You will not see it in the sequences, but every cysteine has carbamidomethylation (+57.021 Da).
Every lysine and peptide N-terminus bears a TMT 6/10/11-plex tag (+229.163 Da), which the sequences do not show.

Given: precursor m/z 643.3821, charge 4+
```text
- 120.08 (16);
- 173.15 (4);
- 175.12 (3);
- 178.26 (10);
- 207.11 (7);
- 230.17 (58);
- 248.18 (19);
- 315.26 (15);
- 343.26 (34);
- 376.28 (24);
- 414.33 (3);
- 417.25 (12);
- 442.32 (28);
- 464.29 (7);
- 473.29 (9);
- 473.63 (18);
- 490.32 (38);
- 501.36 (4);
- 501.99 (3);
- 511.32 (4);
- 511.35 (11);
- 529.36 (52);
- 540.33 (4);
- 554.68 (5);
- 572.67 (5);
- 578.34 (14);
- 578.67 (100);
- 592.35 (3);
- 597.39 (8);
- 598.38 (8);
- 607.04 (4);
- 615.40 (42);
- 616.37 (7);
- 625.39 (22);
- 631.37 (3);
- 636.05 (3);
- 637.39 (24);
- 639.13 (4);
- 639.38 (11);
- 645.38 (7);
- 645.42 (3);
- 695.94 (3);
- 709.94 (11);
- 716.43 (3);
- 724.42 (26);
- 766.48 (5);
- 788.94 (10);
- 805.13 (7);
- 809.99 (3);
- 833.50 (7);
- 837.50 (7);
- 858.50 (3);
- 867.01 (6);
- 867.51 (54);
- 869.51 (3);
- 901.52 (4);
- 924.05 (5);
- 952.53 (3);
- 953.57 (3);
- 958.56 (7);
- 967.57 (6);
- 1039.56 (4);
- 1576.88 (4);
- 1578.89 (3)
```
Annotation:
376.28 → y1
490.32 → y2
637.39 → y3
724.42 → y4
837.50 → y5
952.53 → y6
1039.56 → y7
869.51 → y11 2+
833.50 → b3
417.25 → b3 2+
645.42 → b5 2+
709.94 → b6 2+
473.63 → b6 3+
766.48 → b7 2+
511.32 → b7 3+
809.99 → b8 2+
540.33 → b8 3+
867.51 → b9 2+
578.67 → b9 3+
924.05 → b10 2+
616.37 → b10 3+
967.57 → b11 2+
645.38 → b11 3+
473.29 → y2-NH3
858.50 → b9-H2O 2+
958.56 → b11-H2O 2+
639.13 → precursor-NH3 4+
120.08 → imm(F)
230.17 → tag ion
Plausible peptides:
  KMDKVELSDLSFNK (secure)
Mods: only the fixed ones | Elemental formula: C104[13C]16H200N22[15N]4O32S | Monoisotopic mass: 2569.4961 Da | Precursor error: +1.2 ppm | Bond coverage: 10 of 13 | Source protein: Beta-2-microglobulin (B2M, Q9WV24) | Protein's organism: Cricetulus griseus | Neutral mass: 2569.499 Da | Residues whose order the peaks leave open: K1-D3, K4-V5

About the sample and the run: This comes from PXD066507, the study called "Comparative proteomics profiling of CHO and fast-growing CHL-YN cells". Sample from Cricetulus griseus. Experimental condition: tmt channels: CHO-K1-IgG cells, CHL-YN-IgG cells, lung tissue (triplicates); fraction: 24. Proteolysis: trypsin. The mass spectrometer used was Orbitrap Fusion Lumos, with HCD as the fragmentation method.